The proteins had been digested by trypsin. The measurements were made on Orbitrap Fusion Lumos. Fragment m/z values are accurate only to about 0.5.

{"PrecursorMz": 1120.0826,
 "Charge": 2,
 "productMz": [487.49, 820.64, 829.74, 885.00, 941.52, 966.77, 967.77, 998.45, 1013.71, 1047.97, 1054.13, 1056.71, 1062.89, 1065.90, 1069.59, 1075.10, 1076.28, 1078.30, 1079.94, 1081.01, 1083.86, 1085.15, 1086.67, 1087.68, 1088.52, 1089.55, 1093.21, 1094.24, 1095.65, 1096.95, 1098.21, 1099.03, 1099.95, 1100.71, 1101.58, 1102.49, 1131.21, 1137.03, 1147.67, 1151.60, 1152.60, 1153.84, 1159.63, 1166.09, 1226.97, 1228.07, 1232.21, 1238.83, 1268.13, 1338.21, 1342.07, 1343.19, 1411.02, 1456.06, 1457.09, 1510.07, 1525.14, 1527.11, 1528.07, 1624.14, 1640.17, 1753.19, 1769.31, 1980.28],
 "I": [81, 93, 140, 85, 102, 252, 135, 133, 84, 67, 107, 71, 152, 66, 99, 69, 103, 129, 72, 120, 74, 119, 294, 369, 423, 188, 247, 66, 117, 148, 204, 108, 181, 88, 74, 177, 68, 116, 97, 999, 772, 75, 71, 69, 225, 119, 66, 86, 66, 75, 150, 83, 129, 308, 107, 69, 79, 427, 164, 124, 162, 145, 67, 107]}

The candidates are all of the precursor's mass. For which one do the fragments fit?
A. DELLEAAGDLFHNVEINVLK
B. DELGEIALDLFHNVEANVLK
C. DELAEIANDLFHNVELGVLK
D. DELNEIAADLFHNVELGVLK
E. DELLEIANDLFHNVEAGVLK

E
Matched b and y ion counts: 10 for A, 5 for B, 4 for C, 4 for D and 20 for E.

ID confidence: 0.99
Peaks accounted for: 487.49 y5+, 829.74 y8+, 966.77 y9+, 1226.97 y11+, 1342.07 y12+, 1456.06 y13+, 1527.11 y14+, 1640.17 y15+, 820.64 y15++, 1769.31 y16+, 998.45 y18++, 1062.89 y19++, 1013.71 b9+, 1411.02 b12+, 1525.14 b13+, 1624.14 b14+, 1753.19 b15+, 1980.28 b18+, 1096.95 y10-NH3+, 1510.07 y14-NH3+, 967.77 y9+ M+1, 1228.07 y11+ M+1, 1343.19 y12+ M+1, 1457.09 y13+ M+1, 1528.07 y14+ M+1